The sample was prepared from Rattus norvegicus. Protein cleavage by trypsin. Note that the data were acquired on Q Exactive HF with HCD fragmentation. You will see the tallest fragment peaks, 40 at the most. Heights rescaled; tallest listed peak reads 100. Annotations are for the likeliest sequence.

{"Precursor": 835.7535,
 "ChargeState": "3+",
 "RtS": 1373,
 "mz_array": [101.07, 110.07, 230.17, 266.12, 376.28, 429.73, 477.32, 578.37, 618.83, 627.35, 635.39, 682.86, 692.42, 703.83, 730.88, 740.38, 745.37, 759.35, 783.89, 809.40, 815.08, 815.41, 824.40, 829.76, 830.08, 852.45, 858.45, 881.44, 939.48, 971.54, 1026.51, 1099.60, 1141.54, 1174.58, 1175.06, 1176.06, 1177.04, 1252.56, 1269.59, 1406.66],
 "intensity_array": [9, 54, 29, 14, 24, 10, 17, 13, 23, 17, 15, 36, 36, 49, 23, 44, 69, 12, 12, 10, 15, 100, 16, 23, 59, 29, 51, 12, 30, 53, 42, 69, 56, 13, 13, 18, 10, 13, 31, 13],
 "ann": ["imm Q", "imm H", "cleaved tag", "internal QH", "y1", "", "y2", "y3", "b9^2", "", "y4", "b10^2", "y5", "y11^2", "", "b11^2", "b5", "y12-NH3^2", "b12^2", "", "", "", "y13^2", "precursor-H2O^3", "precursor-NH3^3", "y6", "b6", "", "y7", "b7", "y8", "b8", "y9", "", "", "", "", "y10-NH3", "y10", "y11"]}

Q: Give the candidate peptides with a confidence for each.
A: (+229.16)-SQANDILQHQDSSC(+57.02)GGTTK(+229.16) [0.99]

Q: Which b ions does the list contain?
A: b5, b6, b7, b8, b9, b10, b11 and b12.

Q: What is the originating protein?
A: Taxilin gamma (Txlng, A0A0G2QC39), residues 61 to 79 (other genes whose proteins hold it: 1).

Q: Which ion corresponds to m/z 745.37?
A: The ion b5 accounts for m/z 745.37: the first 5 residues (SQAND), charge 1+.

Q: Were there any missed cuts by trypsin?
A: No, none.